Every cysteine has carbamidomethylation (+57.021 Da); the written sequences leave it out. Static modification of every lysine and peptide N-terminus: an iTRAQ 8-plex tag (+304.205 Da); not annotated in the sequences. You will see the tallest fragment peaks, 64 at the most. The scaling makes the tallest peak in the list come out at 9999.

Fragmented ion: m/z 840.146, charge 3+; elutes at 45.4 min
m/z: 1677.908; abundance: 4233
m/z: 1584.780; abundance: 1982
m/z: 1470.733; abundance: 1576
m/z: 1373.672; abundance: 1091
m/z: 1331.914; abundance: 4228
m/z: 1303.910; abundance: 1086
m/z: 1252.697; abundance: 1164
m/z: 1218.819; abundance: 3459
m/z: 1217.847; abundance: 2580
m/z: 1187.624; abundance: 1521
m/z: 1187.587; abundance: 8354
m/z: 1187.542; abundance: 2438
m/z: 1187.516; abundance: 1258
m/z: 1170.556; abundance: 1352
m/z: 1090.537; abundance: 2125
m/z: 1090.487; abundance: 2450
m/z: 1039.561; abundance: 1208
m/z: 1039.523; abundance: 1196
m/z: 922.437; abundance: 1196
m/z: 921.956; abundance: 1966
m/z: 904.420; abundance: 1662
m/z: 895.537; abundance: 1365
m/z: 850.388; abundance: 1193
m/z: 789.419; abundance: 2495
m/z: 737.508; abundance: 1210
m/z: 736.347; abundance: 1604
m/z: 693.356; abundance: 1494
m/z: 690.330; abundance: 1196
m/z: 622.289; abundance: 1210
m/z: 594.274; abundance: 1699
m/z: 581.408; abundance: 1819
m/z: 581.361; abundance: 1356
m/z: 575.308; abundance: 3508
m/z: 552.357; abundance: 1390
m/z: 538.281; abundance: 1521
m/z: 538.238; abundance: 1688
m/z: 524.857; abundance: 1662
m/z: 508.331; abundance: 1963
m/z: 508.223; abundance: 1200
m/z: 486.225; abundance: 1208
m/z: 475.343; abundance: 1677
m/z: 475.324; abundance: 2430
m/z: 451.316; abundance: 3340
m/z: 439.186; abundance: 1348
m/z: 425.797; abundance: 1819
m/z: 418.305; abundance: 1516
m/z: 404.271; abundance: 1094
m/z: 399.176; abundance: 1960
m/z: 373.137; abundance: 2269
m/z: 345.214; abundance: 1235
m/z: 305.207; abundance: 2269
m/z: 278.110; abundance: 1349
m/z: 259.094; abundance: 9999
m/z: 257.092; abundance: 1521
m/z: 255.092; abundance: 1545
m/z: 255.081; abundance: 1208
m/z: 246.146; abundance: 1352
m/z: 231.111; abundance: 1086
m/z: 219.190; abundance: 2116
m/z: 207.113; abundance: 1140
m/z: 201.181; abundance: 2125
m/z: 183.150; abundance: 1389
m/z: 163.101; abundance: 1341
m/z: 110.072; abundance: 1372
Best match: KLVVLGIPWDVDTEGLR
Reliability: almost certain, 99%
Molecular formula: C102[13C]14H192N28[15N]2O31
Order not shown by the fragments: T13-E14, G15-R17
Annotation: y(3) +GLR 345.214; y(5) +TE 575.308; y(6) +D 690.330; y(7) +V 789.419; y(8) +D 904.420; y(9) +W 1090.537; y(10) +P 1187.587; y(10)^2 594.274; y(13) +LGI 1470.733; b(1) +K 737.508; b(2)^2 +L 425.797; b(3)^2 +V 475.343; b(4)^2 +V 524.857; b(5)^2 +L 581.408; b(6) +G 1218.819; b(7) +I 1331.914; y(10)-NH3 1170.556; a(7) 1303.910; whole tag 305.207

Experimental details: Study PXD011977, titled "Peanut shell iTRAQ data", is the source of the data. The sample was sourced from Arachis hypogaea. The proteins underwent trypsin digestion. Instrument of acquisition: TripleTOF 5600.